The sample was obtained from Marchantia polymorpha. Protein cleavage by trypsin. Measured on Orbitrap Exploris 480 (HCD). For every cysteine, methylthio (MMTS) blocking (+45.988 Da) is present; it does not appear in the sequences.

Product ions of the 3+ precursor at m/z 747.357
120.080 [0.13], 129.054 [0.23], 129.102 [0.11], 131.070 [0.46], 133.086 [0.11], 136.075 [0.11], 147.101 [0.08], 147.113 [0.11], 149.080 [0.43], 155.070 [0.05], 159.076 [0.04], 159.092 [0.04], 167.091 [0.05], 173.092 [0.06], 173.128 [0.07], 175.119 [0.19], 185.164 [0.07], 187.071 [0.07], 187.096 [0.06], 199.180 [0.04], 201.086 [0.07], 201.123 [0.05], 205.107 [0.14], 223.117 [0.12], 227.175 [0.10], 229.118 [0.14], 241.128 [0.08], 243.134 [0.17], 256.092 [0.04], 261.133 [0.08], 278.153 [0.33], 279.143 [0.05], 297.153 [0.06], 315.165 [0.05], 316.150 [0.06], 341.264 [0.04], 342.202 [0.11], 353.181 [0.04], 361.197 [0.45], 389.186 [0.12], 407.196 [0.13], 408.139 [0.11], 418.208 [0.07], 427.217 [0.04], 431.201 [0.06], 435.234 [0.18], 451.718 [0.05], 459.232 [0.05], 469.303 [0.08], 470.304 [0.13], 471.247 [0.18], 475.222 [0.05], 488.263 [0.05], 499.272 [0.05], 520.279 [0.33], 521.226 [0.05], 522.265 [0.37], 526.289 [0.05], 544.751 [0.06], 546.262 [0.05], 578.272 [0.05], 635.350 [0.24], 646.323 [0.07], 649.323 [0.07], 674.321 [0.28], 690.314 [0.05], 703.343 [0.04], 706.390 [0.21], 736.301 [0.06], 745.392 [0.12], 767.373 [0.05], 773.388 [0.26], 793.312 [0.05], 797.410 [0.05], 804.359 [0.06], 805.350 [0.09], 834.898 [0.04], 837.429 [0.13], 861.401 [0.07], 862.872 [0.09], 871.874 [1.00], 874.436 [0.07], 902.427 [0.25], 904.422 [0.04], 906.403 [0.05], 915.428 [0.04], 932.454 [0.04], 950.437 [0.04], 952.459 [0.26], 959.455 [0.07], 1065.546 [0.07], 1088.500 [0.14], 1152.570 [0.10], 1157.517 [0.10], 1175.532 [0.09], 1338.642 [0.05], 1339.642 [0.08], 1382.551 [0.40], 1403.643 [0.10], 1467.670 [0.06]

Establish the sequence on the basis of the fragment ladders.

The precursor ion (m/z 747.357, charge 3+) has a neutral mass of 2239.049 Da.

y series, C-terminal end first, starting from the mass of water plus a proton (19.018):
y1 175.119: +156.101 = R
y3 435.234: +260.115 = perhaps L/I + M(+15.99), or P + Y (order unknown)
y4 522.265: +87.031 = S
y5 635.350: +113.085 = L/I
y6 706.390: +71.040 = A
y7 837.429: +131.039 = M
y8 952.459: +115.030 = D
y9 1065.546: +113.087 = L/I
y10 1152.570: +87.024 = S
y 1338.642: +186.072 = perhaps W, or A + D, or E + G (order unknown)
y 1467.670: +129.028 = E
From the last y ion up to MH+: 772.39 = a gap of unknown composition

b series read N-terminus first; origin at a proton (1.007):
b 459.232: +458.225 = a gap of unknown composition
b 546.262: +87.030 = S
b 674.321: +128.059 = Q
b 773.388: +99.067 = V
b 902.427: +129.039 = E
b 959.455: +57.028 = G
b 1088.500: +129.045 = E
b 1175.532: +87.032 = S
b 1403.643: +228.111 = perhaps D + L/I, or E + V, or M + P (order unknown)

These singly charged ions give only part of the sequence: [458.225 Da]SQVEGESLDMALS[260.115 Da]R. Mass does not tell L from I, so L stands for either.

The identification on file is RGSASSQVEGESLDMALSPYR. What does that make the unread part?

RGSAS weighs 458.224, for the gap of 458.225.
PY weighs 260.116, for the gap of 260.115.
Calculated mass 2239.054 Da; observed 2239.049 Da.

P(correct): 0.99
Annotation: imm. Y = 136.075, y1 = 175.119, int(SQV-18) = 297.153, int(SQV) = 315.165, int(SLD) = 316.150, y3-17 = 418.208, y3 = 435.234, b9^2 = 451.718, b5 = 459.232, y4 = 522.265, b11^2 = 544.751, b6 = 546.262, y5 = 635.350, a7 = 646.323, b7 = 674.321, y6 = 706.390, a8 = 745.392, b8 = 773.388, y7 = 837.429, a9 = 874.436, b9 = 902.427, y8 = 952.459, b10 = 959.455, y9 = 1065.546, b11 = 1088.500, y10 = 1152.570, b12-18 = 1157.517, b12 = 1175.532, y12 = 1338.642, b14 = 1403.643, y13 = 1467.670